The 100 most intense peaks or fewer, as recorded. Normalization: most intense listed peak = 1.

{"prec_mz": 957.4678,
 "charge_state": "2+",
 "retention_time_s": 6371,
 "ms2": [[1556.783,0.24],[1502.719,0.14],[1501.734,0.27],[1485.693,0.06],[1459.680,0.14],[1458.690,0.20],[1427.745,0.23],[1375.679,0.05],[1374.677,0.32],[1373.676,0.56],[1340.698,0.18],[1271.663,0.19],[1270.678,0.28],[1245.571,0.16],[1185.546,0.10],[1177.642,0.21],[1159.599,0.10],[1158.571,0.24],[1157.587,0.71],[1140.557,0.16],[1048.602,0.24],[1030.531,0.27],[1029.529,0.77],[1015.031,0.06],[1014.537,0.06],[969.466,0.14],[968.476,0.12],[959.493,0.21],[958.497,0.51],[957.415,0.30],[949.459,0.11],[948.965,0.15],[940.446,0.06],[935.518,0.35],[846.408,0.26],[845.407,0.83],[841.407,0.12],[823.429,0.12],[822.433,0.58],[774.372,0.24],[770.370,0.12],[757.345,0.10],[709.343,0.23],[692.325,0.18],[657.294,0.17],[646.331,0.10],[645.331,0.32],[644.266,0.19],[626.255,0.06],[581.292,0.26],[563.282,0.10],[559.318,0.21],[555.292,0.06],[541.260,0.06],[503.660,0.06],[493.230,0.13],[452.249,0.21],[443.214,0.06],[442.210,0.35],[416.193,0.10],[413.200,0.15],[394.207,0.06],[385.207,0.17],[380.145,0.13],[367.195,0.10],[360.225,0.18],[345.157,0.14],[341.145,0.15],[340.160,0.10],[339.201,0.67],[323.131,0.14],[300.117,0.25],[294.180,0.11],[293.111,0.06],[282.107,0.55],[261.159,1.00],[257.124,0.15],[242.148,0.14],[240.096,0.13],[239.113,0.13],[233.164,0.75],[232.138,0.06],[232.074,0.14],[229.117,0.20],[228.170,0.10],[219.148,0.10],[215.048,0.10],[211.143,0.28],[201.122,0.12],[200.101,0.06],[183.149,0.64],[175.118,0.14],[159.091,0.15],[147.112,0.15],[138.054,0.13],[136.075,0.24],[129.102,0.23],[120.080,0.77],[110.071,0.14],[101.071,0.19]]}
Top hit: DSPIQCIQAIAENRADAV
Estimated probability: 99%
Competing matches: nothing close
Calculated mass: 1912.9313 Da
Explained intensity: 39%
Bond coverage: 10 of 17
From protein: Lactotransferrin (LTF, P02788)
Species: Homo sapiens
Measured neutral mass: 1912.921 Da
Peptide ends: one end was not made by the enzyme
Fragment assignments:
y8 845.407
y10 1029.529
y11 1157.587
internal-PIQ 339.201
y13 1373.676
b3-H2O 282.107
internal-PIQC 442.210
y13 isotope 1374.677
y6 645.331
y12 1270.678
y14 1501.734
y10 isotope 1030.531
y8 isotope 846.408
b3 300.117
y7 774.372
Q immonium 101.071
b6 644.266
a4 385.207
b11 1140.557
precursor-NH3++ 948.965
b4 413.200
internal-IQC 345.157
b14++ 770.370
precursor-NH3++ isotope 949.459
internal-CIQA 416.193
b7 757.345
y6 isotope 646.331
internal-PIQCI 555.292
internal-PIQC isotope 443.214
b5 541.260
b6-H2O 626.255
y13 2nd isotope 1375.679

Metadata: Species in the dataset: Mycobacterium tuberculosis and Homo sapiens. The sample: extract: FASP tryptic digest. Digestion enzyme: trypsin. Mass spectrometer Q Exactive, fragmentation HCD.